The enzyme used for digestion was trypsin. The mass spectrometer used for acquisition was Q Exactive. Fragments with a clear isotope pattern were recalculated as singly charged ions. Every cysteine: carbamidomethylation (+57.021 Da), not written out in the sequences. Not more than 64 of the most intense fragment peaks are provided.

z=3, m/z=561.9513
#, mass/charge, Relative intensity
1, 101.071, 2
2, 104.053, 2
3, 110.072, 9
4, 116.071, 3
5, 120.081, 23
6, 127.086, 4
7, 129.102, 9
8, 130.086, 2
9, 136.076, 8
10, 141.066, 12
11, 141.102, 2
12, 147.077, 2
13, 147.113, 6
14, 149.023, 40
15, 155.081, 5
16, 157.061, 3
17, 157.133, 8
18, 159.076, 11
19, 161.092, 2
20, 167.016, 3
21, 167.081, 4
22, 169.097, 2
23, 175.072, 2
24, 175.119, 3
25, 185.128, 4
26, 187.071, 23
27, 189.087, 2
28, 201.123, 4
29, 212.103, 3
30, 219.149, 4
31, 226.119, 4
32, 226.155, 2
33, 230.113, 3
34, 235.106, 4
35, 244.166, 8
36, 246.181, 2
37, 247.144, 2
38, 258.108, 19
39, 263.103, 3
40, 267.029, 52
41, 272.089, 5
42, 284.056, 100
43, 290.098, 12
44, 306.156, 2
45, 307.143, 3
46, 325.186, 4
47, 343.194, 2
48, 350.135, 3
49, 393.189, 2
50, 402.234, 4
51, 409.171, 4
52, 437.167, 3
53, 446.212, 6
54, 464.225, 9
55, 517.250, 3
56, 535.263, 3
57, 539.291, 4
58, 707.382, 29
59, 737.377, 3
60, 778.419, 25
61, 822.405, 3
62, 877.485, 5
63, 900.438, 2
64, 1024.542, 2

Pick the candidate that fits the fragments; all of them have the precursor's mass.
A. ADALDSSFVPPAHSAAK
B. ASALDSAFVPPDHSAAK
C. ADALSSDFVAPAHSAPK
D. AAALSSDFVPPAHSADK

(C)
For the b and y ions, the match counts are 6 for A, 5 for B, 9 for C and 2 for D.

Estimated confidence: 99%
Assignments:
m/z 110.072: immonium H
m/z 120.081: immonium F
m/z 129.102: y1-H2O
m/z 130.086: y1-NH3
m/z 147.113: y1
m/z 159.076: a2
m/z 187.071: b2
m/z 226.155: y2-H2O
m/z 230.113: a3
m/z 244.166: y2
m/z 258.108: b3
m/z 272.089: internal SSD-H2O
m/z 290.098: internal SSD
m/z 306.156: internal PAH
m/z 350.135: internal SDF
m/z 393.189: internal PAHS
m/z 402.234: y4
m/z 437.167: internal SSDF
m/z 464.225: internal PAHSA
m/z 539.291: y5
m/z 707.382: y7
m/z 778.419: y8
m/z 877.485: y9